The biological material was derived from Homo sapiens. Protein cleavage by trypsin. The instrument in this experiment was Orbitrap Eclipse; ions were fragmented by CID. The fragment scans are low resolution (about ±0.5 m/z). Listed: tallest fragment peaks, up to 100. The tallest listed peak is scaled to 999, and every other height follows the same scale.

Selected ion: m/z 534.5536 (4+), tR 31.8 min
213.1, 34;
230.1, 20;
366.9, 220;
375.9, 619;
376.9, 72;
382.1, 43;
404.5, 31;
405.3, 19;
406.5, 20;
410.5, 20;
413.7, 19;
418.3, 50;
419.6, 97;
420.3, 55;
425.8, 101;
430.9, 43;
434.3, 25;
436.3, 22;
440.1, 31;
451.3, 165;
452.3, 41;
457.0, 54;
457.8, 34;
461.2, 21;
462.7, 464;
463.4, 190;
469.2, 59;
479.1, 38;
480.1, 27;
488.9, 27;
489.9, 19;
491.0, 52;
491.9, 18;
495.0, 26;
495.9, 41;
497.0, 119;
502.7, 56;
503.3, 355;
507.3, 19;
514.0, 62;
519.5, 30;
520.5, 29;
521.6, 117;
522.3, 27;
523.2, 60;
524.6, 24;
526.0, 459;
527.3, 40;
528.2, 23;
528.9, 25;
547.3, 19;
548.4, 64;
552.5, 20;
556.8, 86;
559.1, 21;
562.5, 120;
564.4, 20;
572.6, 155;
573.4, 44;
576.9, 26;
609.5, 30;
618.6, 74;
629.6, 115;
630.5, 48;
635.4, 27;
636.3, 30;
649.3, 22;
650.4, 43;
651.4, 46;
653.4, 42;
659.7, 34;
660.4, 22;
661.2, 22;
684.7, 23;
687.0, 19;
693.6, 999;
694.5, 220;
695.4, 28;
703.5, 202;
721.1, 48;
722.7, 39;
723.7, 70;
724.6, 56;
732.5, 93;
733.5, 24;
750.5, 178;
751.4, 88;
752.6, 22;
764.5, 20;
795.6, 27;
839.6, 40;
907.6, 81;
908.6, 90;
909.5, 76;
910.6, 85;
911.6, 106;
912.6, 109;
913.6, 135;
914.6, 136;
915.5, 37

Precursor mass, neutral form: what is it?
Evaluating 4 × (m/z − 1.00728) gives 2134.185 Da.

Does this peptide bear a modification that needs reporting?
Yes, namely a TMTpro tag on the N-terminus, a TMTpro tag on K1 and a TMTpro tag on K11.

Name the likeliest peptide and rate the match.
  (+304.21)-K(+304.21)ADGYNQPDSK(+304.21) (0.99)

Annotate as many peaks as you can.
ion	m/z
b7++	693.6
y4++	375.9
b3++	462.7
y4	750.5
y1	451.3
b5++	572.6
y6++	497.0
b6++	629.6
y4-H2O	732.5
y4 isotope	751.4
y3	653.4
y1 isotope	452.3
y4-H2O isotope	733.5